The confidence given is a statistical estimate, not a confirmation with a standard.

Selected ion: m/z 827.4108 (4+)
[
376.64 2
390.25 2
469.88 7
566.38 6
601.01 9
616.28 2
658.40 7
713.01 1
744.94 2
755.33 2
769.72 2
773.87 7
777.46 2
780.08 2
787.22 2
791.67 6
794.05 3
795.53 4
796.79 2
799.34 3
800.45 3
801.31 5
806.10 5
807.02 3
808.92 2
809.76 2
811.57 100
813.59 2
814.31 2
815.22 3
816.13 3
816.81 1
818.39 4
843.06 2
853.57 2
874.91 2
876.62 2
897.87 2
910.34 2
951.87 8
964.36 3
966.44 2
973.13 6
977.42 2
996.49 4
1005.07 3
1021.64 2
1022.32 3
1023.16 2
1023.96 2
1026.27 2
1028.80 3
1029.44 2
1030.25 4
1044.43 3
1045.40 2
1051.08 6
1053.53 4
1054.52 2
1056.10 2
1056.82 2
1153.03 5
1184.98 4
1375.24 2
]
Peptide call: [TMT6plex]-C[Carbamidomethyl]PEGTK[TMT6plex]PM[Oxidation]LIFAGDDFDVTEDYRR
Estimated probability: 0.99
PTMs: a TMT 6/10/11-plex tag on the N-terminus, carbamidomethylation on C1, a TMT 6/10/11-plex tag on K6 and oxidation on M8
Molecular formula: C139[13C]8H226N34[15N]2O46S2
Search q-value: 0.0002
Species: Homo sapiens
Order taken from the database: P2-K6, P7-D14, V18-R24
Peak labels:
  390.25 b1
  469.88 y7^2+
  566.38 b6^2+
  601.01 y9^2+
  658.40 y10^2+
  996.49 b14^2+
  1053.53 y8
  1054.52 y8 13C
  1184.98 b17^2+

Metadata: Sample origin: Homo sapiens. Sample details: run type: fraction series; material: hiPSC-derived pancreatic endocrine cells and adult pancreatic islets (mixed in TMT pool); extract: basic pH reversed-phase peptide fraction. The proteins underwent trypsin digestion. The measurements used Orbitrap Fusion as the mass spectrometer and CID for fragmentation. Expect fragment mass errors of up to 0.5 m/z.